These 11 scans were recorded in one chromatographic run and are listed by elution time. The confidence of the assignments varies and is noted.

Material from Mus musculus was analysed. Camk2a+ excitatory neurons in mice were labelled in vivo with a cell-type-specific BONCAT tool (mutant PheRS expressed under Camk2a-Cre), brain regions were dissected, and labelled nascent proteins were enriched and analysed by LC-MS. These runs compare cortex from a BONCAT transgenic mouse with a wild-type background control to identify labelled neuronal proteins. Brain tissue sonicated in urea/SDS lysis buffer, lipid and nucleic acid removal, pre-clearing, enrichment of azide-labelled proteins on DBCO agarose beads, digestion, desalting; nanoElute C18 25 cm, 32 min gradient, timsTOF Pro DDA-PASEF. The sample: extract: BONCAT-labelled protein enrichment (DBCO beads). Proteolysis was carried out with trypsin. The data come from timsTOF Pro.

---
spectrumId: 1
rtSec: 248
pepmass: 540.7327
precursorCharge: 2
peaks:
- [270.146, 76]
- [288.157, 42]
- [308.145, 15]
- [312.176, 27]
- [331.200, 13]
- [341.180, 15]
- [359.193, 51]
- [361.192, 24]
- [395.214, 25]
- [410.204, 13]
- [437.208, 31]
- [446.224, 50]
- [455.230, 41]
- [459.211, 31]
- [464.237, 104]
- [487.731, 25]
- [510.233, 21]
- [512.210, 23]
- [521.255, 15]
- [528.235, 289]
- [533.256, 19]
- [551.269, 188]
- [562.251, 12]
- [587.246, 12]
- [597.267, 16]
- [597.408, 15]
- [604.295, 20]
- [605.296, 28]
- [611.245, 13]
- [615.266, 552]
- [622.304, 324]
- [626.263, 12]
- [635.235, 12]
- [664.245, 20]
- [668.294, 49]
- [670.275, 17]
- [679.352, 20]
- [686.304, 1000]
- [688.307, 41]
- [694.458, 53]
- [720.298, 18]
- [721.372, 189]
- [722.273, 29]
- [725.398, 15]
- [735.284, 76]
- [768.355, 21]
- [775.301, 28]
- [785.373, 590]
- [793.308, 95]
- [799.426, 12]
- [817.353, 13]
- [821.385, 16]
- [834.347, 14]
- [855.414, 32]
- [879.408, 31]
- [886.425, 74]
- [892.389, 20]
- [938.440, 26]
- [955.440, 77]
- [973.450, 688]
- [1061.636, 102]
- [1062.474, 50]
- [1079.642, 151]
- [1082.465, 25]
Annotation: {"270.146": "b3-H2O+", "288.157": "b3+", "312.176": "y2+", "331.200": "a4+", "341.180": "b4-H2O+", "359.193": "b4+", "446.224": "b5+", "635.235": "y4+", "722.273": "y5+", "775.301": "y6-H2O+", "793.308": "y6+", "892.389": "y7+"}
Top hit: STVASC[Carbamidomethyl]M[Dioxidation]HR
Match probability: 40%
Competing matches: none found
Measured neutral mass: 1079.451 Da

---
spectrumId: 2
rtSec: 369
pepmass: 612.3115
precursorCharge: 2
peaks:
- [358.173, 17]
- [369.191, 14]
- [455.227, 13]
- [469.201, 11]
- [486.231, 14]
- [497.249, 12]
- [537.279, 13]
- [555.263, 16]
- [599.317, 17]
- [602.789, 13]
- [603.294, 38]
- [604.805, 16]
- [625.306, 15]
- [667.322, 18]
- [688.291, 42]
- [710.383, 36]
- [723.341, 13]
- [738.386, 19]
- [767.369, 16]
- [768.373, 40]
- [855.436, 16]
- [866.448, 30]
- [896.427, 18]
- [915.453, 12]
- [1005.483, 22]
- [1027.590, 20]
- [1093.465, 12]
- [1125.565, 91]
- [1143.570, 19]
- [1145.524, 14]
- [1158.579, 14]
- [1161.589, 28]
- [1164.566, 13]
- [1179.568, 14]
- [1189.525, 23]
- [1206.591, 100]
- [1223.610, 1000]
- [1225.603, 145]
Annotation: {"358.173": "y4+", "369.191": "b3+", "469.201": "y5-NH3+", "486.231": "y5+", "497.249": "b4+", "599.317": "y6+", "625.306": "b5+", "738.386": "b6+", "855.436": "y8+", "866.448": "b7+", "1223.610": "parent+"}
Top hit: RPDQQLQGD[Dehydrated]GK
Match probability: 30%
Competing matches: none found
Measured neutral mass: 1222.608 Da

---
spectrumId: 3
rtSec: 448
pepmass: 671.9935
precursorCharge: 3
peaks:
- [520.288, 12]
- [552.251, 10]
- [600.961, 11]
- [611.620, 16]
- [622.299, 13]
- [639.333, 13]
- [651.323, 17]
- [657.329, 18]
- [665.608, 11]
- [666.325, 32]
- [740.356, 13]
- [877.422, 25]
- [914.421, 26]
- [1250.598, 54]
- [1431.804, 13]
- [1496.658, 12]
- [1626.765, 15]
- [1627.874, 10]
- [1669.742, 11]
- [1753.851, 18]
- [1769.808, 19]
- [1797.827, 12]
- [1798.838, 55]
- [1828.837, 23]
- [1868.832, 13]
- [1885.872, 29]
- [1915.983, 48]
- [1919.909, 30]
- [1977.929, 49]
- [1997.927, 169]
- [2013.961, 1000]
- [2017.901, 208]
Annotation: {"639.333": "parent-H3PO4+++", "666.325": "parent-NH3+++", "740.356": "y7+", "1250.598": "y13+", "1798.838": "y18+", "1868.832": "y19-NH3+", "1885.872": "y19+", "2013.961": "parent+"}
Top hit: KSPVGKS[Phospho]PPATGSAYGSSQK
Match probability: 40%
Competing matches: KS[Phospho]PVGKSPPATGSAYGSSQK, 15%
Measured neutral mass: 2012.959 Da

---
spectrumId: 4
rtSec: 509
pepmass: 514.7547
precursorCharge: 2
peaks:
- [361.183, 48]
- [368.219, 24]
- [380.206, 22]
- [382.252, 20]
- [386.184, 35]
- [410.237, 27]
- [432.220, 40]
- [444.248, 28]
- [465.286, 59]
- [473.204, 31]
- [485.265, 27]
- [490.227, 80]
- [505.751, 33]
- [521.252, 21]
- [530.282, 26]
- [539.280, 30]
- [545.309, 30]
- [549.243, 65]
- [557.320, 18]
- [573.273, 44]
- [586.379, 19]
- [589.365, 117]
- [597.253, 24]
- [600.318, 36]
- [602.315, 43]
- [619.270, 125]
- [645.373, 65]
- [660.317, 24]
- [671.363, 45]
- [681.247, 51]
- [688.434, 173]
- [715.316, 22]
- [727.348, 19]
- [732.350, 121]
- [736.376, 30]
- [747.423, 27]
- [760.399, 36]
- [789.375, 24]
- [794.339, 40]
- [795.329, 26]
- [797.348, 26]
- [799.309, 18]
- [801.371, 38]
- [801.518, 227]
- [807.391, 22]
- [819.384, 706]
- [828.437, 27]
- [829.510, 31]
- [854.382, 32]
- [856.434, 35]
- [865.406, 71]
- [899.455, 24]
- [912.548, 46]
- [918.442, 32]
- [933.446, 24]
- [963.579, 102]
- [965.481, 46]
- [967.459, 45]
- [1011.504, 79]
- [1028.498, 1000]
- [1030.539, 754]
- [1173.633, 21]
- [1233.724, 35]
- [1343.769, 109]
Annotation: none
Top hit: not identified
Measured neutral mass: 1027.495 Da

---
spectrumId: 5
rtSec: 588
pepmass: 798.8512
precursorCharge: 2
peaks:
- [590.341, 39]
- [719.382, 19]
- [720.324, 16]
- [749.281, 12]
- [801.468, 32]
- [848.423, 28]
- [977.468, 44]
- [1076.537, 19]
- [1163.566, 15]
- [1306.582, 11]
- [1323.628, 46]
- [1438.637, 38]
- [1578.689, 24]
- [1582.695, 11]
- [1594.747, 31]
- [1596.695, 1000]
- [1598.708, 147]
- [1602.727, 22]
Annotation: {"590.341": "y4+", "719.382": "y5+", "749.281": "b7+", "848.423": "y6+", "977.468": "y7+", "1076.537": "y8+", "1163.566": "y9+", "1306.582": "y10-NH3+", "1438.637": "y11+", "1596.695": "parent+"}
Top hit: SADC[Carbamidomethyl]SVEEEPW[Trp->Kynurenin]KR
Match probability: 35%
Competing matches: none found
Measured neutral mass: 1595.688 Da

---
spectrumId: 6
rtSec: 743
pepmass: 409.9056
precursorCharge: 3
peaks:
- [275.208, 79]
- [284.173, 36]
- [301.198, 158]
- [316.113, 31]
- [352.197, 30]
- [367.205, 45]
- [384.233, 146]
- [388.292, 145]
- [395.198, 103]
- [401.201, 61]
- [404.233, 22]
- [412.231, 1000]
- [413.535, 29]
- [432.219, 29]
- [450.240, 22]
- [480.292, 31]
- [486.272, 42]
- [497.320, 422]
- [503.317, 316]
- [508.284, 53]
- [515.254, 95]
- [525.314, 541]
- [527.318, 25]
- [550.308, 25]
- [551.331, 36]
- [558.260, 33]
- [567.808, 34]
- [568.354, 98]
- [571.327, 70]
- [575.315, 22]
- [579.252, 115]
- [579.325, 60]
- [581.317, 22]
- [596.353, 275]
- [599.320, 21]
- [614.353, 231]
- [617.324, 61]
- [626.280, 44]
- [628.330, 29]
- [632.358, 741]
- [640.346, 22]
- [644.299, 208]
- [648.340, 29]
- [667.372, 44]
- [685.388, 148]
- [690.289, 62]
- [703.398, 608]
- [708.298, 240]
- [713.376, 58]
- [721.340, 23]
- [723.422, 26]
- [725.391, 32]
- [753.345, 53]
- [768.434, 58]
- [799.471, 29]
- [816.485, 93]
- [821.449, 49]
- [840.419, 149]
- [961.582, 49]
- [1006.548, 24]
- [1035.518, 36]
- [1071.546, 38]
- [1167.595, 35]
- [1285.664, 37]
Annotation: {"275.208": "y2+", "284.173": "b2+", "316.113": "internal-AED", "352.197": "y6++", "384.233": "a3+", "388.292": "y3+", "395.198": "b3-NH3+", "404.233": "parent-NH3+++", "412.231": "b3+", "497.320": "a4+", "503.317": "y4+", "508.284": "b4-NH3+", "525.314": "b4+", "568.354": "a5+", "579.325": "b5-NH3+", "596.353": "b5+", "614.353": "y5-H2O+", "632.358": "y5+", "685.388": "y6-H2O+", "703.398": "y6+", "725.391": "b6+", "816.485": "y7+", "840.419": "b7+"}
Top hit: [Formyl]-RVQLAEDLKK
Match probability: 90%
Competing matches: none found
Monoisotopic mass: 1226.6983 Da | Cleavages seen: 7 of 9 | Measured neutral mass: 1226.695 Da

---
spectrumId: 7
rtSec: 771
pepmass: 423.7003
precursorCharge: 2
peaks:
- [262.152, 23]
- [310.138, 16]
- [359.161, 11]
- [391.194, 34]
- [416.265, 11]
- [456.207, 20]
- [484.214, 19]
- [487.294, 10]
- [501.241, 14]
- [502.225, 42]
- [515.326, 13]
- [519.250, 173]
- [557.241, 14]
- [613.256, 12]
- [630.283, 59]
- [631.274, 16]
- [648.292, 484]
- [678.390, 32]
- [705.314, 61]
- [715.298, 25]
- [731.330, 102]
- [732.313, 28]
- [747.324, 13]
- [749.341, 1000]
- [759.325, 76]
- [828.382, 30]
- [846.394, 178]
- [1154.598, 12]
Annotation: {"262.152": "y2+", "310.138": "b3-H2O+", "391.194": "y3+", "456.207": "b4+", "501.241": "y4-H2O+", "502.225": "y4-NH3+", "519.250": "y4+", "630.283": "y5-H2O+", "648.292": "y5+", "731.330": "y6-H2O+", "732.313": "y6-NH3+", "749.341": "y6+", "846.394": "parent+"}
Top hit: PTEQESR
Match probability: 99%
Competing matches: none found
Monoisotopic mass: 845.3879 Da | Cleavages seen: 5 of 6 | Measured neutral mass: 845.386 Da

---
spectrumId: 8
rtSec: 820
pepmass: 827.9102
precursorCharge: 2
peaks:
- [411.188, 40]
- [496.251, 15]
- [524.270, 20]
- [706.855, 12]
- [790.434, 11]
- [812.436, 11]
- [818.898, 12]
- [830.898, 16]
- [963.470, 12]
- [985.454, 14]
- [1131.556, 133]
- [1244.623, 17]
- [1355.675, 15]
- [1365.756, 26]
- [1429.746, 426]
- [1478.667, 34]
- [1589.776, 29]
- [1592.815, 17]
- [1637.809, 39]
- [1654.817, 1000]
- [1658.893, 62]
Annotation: {"411.188": "b4+", "524.270": "b5+", "790.434": "y6+", "818.898": "parent-H2O++", "1131.556": "y9+", "1244.623": "y10+", "1355.675": "y11+", "1654.817": "parent+"}
Top hit: EGLE[Dehydrated]LPEDEEEKKK
Match probability: 25%
Competing matches: E[Dehydrated]GLELPEDEEEKKK, 15%
Measured neutral mass: 1653.806 Da

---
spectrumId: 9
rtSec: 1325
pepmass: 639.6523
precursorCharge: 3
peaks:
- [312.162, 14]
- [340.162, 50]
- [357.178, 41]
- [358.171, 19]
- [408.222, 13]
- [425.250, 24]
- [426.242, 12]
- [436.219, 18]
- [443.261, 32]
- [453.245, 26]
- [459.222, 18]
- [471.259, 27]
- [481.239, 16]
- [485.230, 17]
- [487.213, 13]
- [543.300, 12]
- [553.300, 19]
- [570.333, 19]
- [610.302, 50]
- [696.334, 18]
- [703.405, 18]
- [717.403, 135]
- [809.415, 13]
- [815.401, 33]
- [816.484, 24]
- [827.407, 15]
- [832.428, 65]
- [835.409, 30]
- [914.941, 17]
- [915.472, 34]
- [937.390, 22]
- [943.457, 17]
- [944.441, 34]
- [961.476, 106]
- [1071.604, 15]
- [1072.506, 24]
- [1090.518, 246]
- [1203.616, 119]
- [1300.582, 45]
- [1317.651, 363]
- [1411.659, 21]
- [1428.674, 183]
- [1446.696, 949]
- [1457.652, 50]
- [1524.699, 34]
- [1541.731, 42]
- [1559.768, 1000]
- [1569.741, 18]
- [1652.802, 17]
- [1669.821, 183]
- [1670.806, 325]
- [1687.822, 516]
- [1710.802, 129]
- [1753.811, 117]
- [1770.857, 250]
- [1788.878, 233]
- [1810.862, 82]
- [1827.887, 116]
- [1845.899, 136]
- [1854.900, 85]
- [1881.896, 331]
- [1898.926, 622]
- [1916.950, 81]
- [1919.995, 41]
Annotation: {"340.162": "b4-H2O+", "357.178": "internal-IEN", "358.171": "b4+", "443.261": "a5+", "453.245": "b5-H2O+", "471.259": "b5+", "481.239": "y8++", "553.300": "y5-NH3+", "570.333": "y5+", "696.334": "b7-H2O+", "717.403": "y6+", "809.415": "b8-H2O+", "815.401": "y7-NH3+", "832.428": "y7+", "835.409": "y14-H2O++", "914.941": "y16-NH3++", "943.457": "y8-H2O+", "944.441": "y8-NH3+", "961.476": "y8+", "1072.506": "y9-H2O+", "1090.518": "y9+", "1203.616": "y10+", "1317.651": "y11+", "1428.674": "y12-H2O+", "1446.696": "y12+", "1541.731": "y13-H2O+", "1559.768": "y13+", "1669.821": "y14-H2O+", "1670.806": "y14-NH3+", "1687.822": "y14+", "1753.811": "b16-NH3+", "1770.857": "b16+", "1788.878": "y15+", "1827.887": "y16-H2O+", "1845.899": "y16+"}
Top hit: AGTQIENIEEDFRN[Ammonia-loss]GLK
Match probability: 70%
Competing matches: none found
Measured neutral mass: 1915.935 Da

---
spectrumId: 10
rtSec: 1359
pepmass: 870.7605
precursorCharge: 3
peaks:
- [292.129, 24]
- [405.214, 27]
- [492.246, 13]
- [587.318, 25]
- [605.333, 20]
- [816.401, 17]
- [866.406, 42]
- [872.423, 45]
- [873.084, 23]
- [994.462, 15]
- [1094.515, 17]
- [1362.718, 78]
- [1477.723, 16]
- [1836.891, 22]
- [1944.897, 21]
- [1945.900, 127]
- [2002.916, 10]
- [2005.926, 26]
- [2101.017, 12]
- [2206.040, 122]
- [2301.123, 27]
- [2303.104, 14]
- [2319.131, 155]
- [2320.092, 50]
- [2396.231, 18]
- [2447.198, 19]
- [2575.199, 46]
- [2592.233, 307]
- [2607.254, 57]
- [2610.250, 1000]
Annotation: none
Top hit: unassigned
Measured neutral mass: 2609.260 Da

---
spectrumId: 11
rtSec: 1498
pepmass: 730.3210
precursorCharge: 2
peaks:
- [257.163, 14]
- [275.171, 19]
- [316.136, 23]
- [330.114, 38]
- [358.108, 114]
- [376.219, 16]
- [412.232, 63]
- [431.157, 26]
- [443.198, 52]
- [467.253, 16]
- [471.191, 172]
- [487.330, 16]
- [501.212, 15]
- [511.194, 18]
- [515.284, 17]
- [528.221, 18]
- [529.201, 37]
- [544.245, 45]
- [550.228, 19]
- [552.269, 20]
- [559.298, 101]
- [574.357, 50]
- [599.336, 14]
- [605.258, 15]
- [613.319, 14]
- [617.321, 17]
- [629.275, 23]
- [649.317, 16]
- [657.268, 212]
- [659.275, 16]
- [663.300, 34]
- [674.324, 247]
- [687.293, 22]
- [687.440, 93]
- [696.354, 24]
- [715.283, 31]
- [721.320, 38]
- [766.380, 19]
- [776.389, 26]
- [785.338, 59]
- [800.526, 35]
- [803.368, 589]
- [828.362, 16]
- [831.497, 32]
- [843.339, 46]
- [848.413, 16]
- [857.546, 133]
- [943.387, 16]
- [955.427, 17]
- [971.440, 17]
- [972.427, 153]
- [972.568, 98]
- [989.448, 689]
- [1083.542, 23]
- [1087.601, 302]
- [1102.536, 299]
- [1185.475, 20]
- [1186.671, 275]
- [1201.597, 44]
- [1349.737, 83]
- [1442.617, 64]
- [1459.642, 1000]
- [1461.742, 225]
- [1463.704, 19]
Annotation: {"257.163": "y2-H2O+", "275.171": "y2+", "330.114": "a3+", "358.108": "b3+", "412.232": "y3+", "431.157": "internal-WED", "443.198": "a4+", "471.191": "b4+", "528.221": "internal-DFHQ", "529.201": "internal-EDFH", "559.298": "y4+", "629.275": "a5+", "657.268": "b5+", "674.324": "y5+", "721.320": "parent-H2O++", "803.368": "y6+", "971.440": "y7-H2O+", "972.427": "y7-NH3+", "989.448": "y7+", "1102.536": "y8+", "1185.475": "b9+", "1201.597": "y9+"}
Top hit: C[Pyro-carbamidomethyl]DVLWEDFHQK
Match probability: 75%
Competing matches: none found
Measured neutral mass: 1458.627 Da